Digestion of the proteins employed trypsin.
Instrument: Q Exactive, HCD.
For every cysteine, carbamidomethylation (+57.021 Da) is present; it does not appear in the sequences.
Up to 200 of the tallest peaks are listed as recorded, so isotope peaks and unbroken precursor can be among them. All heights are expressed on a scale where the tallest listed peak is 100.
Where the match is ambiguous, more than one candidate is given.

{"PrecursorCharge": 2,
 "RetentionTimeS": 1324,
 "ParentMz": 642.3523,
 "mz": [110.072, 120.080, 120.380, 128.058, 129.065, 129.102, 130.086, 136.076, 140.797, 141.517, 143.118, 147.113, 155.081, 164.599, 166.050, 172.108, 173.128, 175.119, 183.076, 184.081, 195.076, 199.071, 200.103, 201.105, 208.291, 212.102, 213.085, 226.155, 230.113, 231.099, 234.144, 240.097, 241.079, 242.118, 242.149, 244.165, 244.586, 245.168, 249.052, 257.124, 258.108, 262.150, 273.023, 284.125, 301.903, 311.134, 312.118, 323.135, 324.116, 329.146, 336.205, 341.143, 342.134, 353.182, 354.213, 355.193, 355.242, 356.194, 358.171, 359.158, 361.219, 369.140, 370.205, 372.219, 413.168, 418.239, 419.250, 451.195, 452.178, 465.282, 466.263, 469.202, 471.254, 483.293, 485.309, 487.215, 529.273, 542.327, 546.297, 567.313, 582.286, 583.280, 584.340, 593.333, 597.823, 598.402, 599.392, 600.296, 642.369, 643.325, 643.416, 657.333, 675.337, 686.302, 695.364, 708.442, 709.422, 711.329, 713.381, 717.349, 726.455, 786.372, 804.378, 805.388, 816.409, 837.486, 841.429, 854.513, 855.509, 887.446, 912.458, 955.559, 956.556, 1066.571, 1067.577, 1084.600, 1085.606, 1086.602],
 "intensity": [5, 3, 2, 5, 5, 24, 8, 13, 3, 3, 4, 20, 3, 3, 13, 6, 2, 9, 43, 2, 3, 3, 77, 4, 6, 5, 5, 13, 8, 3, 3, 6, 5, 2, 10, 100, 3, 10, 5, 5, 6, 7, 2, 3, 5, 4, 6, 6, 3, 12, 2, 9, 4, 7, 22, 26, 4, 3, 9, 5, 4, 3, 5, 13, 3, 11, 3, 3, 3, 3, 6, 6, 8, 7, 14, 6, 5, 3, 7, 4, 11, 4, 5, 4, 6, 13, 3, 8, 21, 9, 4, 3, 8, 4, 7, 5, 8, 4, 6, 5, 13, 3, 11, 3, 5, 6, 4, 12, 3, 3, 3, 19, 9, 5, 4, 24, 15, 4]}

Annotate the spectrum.
244.165 y2
200.103 b2
183.076 b2-NH3
355.193 y3-NH3
129.102 y1-H2O
1084.600 y9
354.213 y3-H2O
147.113 y1
955.559 y8
1085.606 y9+i
485.309 y4
372.219 y3
726.455 y6
226.155 y2-H2O
598.402 y5
854.513 y7
329.146 b3
245.168 y2+i
242.149 int(QL)
956.556 y8+i
341.143 int(QET-H2O)
358.171 int(TQQ)
471.254 int(TQQL)
230.113 int(TQ)
709.422 y6-NH3
130.086 y1-NH3
483.293 int(QQLL)
312.118 b3-NH3
597.823 y10-H2O(2+)
487.215 int(QETQ)
258.108 int(QE)
240.097 int(QE-H2O)
172.108 a2
837.486 y7-NH3
359.158 int(QET)
213.085 int(ET-H2O)
257.124 int(QQ)
212.102 int(TQ-H2O)
311.134 b3-H2O
201.105 b2+i
1086.602 y9+2i
686.302 b6
231.099 int(ET)
855.509 y7+i
413.168 b4-NH3
356.194 y3-NH3+i
419.250 y7-NH3(2+)
184.081 b2-NH3+i

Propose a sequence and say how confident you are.
AQETQQLLQPK (prob. 99%)

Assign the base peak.
The m/z 244.165 peak is y2, meaning the last 2 residues (PK), charge 1+.

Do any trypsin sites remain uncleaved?
No missed cleavages.